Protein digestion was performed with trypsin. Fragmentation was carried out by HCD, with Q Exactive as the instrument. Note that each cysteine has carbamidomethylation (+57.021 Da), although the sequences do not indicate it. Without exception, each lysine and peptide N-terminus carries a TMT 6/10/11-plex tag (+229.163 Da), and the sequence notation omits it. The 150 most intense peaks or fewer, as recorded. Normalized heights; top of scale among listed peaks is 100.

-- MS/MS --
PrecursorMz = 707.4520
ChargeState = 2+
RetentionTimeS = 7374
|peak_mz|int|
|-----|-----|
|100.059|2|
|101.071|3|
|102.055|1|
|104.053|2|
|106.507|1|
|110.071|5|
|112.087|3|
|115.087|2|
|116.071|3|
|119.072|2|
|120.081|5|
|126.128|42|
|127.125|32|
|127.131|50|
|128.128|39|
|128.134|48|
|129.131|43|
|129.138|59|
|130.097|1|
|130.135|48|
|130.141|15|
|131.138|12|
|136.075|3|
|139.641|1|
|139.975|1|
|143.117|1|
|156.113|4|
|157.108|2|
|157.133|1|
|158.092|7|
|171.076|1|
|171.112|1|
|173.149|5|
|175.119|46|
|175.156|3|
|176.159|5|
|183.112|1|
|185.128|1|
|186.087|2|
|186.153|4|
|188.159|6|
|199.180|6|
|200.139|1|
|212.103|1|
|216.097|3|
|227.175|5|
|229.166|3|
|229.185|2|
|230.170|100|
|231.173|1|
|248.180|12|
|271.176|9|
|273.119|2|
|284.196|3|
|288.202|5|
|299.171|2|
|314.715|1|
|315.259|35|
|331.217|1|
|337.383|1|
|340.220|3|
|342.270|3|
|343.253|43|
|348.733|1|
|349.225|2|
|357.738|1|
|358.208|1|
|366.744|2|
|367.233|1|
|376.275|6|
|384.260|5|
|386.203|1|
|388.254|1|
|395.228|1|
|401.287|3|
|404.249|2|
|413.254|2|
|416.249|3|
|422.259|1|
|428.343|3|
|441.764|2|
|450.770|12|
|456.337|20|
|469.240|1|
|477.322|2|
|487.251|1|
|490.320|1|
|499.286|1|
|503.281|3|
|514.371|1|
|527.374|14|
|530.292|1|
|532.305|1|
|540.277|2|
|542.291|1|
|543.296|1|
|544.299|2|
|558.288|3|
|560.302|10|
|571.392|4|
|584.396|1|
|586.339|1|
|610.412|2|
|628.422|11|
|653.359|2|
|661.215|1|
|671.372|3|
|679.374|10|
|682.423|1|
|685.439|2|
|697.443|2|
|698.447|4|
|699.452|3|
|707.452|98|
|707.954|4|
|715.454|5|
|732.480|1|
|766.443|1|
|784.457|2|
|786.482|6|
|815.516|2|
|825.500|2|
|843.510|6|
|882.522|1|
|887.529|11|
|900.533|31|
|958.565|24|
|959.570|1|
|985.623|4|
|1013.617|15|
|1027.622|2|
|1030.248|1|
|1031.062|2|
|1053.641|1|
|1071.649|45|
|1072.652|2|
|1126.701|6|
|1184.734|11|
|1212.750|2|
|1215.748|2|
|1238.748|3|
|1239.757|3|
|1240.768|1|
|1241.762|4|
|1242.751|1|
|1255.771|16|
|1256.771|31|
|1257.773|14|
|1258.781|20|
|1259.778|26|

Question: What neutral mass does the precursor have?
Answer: 1412.889 Da, obtained as 2 × (m/z − 1.00728).

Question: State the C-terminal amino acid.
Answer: R, arginine.

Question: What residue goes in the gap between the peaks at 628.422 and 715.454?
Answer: The match is serine (S): gap 87.032, residue mass 87.032.

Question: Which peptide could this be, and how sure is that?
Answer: IIATSQGLLIR (0.99)

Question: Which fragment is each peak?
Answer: 230.170 (whole tag) | 707.452 (precursor++) | 129.138 (tag reporter) | 127.131 (tag reporter) | 128.134 (tag reporter) | 130.135 (tag reporter) | 175.119 (y(1)+) | 1071.649 (y(10)+) | 343.253 (b(1)+) | 129.131 (tag reporter) | 126.128 (tag reporter) | 128.128 (tag reporter) | 315.259 (a(1)+) | 127.125 (tag reporter) | 900.533 (b(7)+) | 958.565 (y(9)+) | 456.337 (b(2)+) | 1013.617 (b(8)+) | 130.141 (tag reporter) | 527.374 (b(3)+) | 131.138 (tag reporter) | 887.529 (y(8)+) | 628.422 (b(4)+) | 271.176 (y(2)-NH3+) | 158.092 (y(1)-NH3+) | 786.482 (y(7)+) | 199.180 (int. LL-CO) | 843.510 (b(6)+) | 1126.701 (b(9)+) | 288.202 (y(2)+) | 715.454 (b(5)+) | 227.175 (int. LL) | 384.260 (y(3)-NH3+) | 985.623 (a(8)+) | 571.392 (y(5)+) | 698.447 (precursor-H2O++) | 707.954 (precursor++ M+1) | 428.343 (a(2)+) | 284.196 (int. GLL) | 101.071 (imm(Q)) | 216.097 (int. SQ) | 112.087 (imm(R-NH3)) | 401.287 (y(3)+) | 273.119 (int. SQG) | 825.500 (b(6)-H2O+) | 697.443 (b(5)-H2O+) | 186.087 (int. QG) | 1072.652 (y(10)+ M+1) | 157.108 (y(1)-H2O+) | 299.171 (int. QGL) | 815.516 (a(6)+) | 610.412 (b(4)-H2O+) | 1053.641 (y(10)-H2O+) | 386.203 (int. SQGL) | 882.522 (b(7)-H2O+) | 143.117 (int. GL-CO) | 171.112 (int. GL) | 231.173 (whole tag M+1) | 514.371 (y(4)+) | 185.128 (int. IA) | 959.570 (y(9)+ M+1) | 157.133 (int. IA-CO) | 682.423 (y(6)-NH3+)

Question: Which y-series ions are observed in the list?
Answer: y1, y2, y3, y4, y5, y7, y8, y9 and y10.

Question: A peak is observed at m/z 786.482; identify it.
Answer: Peak at m/z 786.482, assigned y(7)+: the last 7 residues (SQGLLIR), charge 1+.

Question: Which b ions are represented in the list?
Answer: b1, b2, b3, b4, b5, b6, b7, b8 and b9.

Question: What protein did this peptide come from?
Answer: Semaphorin-3C (Sema3c, Q62181), residues 621 to 631.